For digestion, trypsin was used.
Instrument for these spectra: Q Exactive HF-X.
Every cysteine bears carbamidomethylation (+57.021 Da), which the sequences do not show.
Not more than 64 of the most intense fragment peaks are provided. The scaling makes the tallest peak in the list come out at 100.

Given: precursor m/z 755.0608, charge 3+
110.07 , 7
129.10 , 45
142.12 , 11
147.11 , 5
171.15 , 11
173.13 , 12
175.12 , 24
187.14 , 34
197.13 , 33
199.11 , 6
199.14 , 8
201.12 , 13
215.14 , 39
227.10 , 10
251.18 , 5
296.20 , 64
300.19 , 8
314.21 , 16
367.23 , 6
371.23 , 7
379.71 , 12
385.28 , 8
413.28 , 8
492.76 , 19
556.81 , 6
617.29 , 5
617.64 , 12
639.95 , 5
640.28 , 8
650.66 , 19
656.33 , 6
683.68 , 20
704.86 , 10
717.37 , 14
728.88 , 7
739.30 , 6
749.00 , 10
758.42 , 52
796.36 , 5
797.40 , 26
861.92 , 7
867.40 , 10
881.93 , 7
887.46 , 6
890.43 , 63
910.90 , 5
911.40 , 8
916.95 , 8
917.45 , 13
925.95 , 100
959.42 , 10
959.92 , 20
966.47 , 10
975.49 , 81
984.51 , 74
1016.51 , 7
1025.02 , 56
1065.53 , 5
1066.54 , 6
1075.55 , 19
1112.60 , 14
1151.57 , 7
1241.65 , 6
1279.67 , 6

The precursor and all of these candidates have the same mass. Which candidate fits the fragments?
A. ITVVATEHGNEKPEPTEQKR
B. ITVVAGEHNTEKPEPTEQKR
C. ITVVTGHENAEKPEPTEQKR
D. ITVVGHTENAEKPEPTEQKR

Selected: B, ITVVAGEHNTEKPEPTEQKR. Tally of matched b and y ions: 20 for A, 23 for B, 19 for C and 19 for D.

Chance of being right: 99%
Matched peaks: immonium H at 110.07, VV-CO internal at 171.15, TV-CO internal at 173.13, y1 at 175.12, a2 at 187.14, b2-H2O at 197.13, PT internal at 199.11, VV internal at 199.14, TV internal at 201.12, b2 at 215.14, PE internal at 227.10, b3-H2O at 296.20, TVV internal at 300.19, b3 at 314.21, TVVA internal at 371.23, y6^2+ at 379.71, a4 at 385.28, b4 at 413.28, y8^2+ at 492.76, y9^2+ at 556.81, y17^3+ at 650.66, y18^3+ at 683.68, y19^3+ at 717.37, y12^2+ at 728.88, y6 at 758.42, y13^2+ at 797.40, y14^2+ at 861.92, y15-NH3^2+ at 881.93, y7 at 887.46, y15^2+ at 890.43, b17^2+ at 916.95, y16-NH3^2+ at 917.45, y16^2+ at 925.95, y17-H2O^2+ at 966.47, y17^2+ at 975.49, y8 at 984.51, y18-NH3^2+ at 1016.51, y18^2+ at 1025.02, y19-H2O^2+ at 1066.54, y19^2+ at 1075.55, y9 at 1112.60, b11 at 1151.57, y10 at 1241.65, b12 at 1279.67